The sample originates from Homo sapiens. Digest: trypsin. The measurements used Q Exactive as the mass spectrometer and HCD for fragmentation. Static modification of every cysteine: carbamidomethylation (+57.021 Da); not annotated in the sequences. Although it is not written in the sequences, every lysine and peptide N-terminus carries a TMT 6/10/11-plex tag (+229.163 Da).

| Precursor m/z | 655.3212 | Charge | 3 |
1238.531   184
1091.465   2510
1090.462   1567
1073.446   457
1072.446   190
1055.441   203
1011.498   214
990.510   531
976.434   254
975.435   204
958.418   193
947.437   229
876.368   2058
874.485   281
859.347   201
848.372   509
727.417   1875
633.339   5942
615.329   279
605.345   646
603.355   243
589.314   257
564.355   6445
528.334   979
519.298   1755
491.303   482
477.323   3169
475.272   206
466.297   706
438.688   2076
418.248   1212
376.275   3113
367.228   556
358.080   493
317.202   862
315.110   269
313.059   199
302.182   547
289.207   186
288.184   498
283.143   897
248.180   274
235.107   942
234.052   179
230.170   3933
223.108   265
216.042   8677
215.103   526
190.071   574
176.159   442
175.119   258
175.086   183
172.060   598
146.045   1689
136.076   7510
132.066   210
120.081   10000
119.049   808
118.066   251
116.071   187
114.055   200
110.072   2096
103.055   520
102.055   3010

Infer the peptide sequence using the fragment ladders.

A neutral mass of 1962.942 Da follows from the precursor at m/z 655.3212 with charge 3+.

y ions read from the C-terminal end; the starting point is water plus a proton (19.018):
y1 376.275: +357.257 = K(+229.16)
y2 477.323: +101.048 = T
y3 564.355: +87.032 = S
y4 727.417: +163.062 = Y
y5 874.485: +147.068 = F
Final y -> MH+: 1089.46 = a gap (residues unknown)

b ladder, read from the N-terminal end, beginning with a proton (1.007):
b1 317.202: +316.195 = S with the terminal +229.16
b2 418.248: +101.046 = T
b3 519.298: +101.050 = T
b4 633.339: +114.041 = N
b5 876.368: +243.029 = Y(+79.97)
b6 975.435: +99.067 = V
b7 1090.462: +115.027 = D

The matching sequence is STTNY(+79.97)VDFYSTK, which has a calculated mass of 1962.938 Da.

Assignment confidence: almost certain
Annotation:
imm F: 120.081
imm Y: 136.076
internal-VD: 215.103
imm Y(ph): 216.042
intact tag: 230.170
a1: 289.207
b1: 317.202
internal-NY(+79.97): 358.080
y1: 376.275
b2: 418.248
y2: 477.323
a3: 491.303
b3: 519.298
y3: 564.355
a4: 605.345
b4-H2O: 615.329
b4: 633.339
y4: 727.417
a5: 848.372
b5-NH3: 859.347
y5: 874.485
b5: 876.368
a6: 947.437
b6-NH3: 958.418
b6: 975.435
b7-H2O: 1072.446
b7-NH3: 1073.446
b7: 1090.462